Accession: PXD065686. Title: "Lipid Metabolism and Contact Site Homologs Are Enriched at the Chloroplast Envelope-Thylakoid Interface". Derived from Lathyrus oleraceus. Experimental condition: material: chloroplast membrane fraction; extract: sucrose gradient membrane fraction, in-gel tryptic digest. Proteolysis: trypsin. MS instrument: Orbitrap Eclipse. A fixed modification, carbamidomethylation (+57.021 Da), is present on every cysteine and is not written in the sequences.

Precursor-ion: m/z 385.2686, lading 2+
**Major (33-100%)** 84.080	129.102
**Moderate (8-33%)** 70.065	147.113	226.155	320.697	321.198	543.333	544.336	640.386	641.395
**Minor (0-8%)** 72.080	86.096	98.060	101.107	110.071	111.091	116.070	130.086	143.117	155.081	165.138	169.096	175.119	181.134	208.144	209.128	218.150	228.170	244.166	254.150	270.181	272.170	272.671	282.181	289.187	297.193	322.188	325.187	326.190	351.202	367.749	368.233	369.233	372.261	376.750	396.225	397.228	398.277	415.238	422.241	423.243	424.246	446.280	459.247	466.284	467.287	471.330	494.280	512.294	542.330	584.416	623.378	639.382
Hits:
  KGLVKPK - 90%
Mods: none
Elemental formula: C36H68N10O8
Cleavages seen: 5 of 6
Protein's organism: Pisum sativum
Precursor neutral mass: 768.523 Da
Residues the ladder does not order: K1-G2
Fragment matches: immonium P at 70.065; immonium V at 72.080; immonium K-NH3 at 84.080; immonium L/I at 86.096; a(1) at 101.107; y(1)-H2O at 129.102; y(1)-NH3 at 130.086; y(1) at 147.113; b(2)-NH3 at 169.096; y(2)-H2O at 226.155; y(2) at 244.166; b(3)-NH3 at 282.181; y(3) at 372.261; b(4) at 398.277; y(4) at 471.330; y(5) at 584.416